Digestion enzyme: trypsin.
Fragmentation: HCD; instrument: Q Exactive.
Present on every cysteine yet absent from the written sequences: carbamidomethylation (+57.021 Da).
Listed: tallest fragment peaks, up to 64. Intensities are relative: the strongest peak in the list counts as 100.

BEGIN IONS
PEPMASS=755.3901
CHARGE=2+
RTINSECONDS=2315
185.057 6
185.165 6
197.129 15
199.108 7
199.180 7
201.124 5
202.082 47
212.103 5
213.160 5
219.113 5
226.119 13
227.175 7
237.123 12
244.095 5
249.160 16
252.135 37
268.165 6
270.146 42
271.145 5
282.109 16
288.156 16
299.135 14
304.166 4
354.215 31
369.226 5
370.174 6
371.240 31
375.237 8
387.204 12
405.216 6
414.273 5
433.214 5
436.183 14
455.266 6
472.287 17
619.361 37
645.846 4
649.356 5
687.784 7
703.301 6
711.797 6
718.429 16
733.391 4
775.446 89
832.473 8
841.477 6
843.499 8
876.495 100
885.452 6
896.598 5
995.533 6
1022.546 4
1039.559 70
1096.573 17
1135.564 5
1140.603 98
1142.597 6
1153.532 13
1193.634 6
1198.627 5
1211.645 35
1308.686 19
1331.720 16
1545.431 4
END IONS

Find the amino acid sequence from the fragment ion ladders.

For the precursor at m/z 755.3901 in charge state 2+, the neutral mass is 1508.766 Da.

y ions read from the C-terminal end; the starting point is water plus a proton (19.018):
y(n) 371.240: +352.222 = a stretch of undetermined residues
y(n) 472.287: +101.047 = T
y(n) 619.361: +147.074 = F
y(n) 718.429: +99.068 = V
y(n) 775.446: +57.017 = G
y(n) 876.495: +101.049 = T
y(n) 1039.559: +163.064 = Y
y(n) 1140.603: +101.044 = T
y(n) 1211.645: +71.042 = A
y(n) 1308.686: +97.041 = P
MH+ minus the last y ion: 201.09 = a gap (could be N + S, in either order)

We read the b series from the N-terminus, starting from a proton (1.007):
b2 202.082: +201.075 = a gap (could be N + S, in either order)
b3 299.135: +97.053 = P
b4 370.174: +71.039 = A

So far the sequence reads <gap 201.075>PATYTGVFT<gap 352.222>, with masses in place of the unread parts.

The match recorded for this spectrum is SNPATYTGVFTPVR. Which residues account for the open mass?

Gap 201.075 -> SN (201.075)
Gap 352.222 -> PVR (352.222)
Peptide mass: 1508.762 Da (calculated).

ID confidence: very high, 99%
Explained peaks: 185.057 [b2-NH3+] | 197.129 [internal-PV] | 199.108 [internal-TP] | 202.082 [b2+] | 212.103 [internal-NP] | 252.135 [internal-PAT-H2O] | 270.146 [internal-PAT] | 282.109 [b3-NH3+] | 299.135 [b3+] | 304.166 [internal-GVF] | 354.215 [y3-NH3+] | 370.174 [b4+] | 371.240 [y3+] | 405.216 [internal-TGVF] | 455.266 [y4-NH3+] | 472.287 [y4+] | 619.361 [y5+] | 645.846 [y12-H2O++] | 718.429 [y6+] | 775.446 [y7+] | 876.495 [y8+] | 1039.559 [y9+] | 1140.603 [y10+] | 1193.634 [y11-H2O+] | 1211.645 [y11+] | 1308.686 [y12+]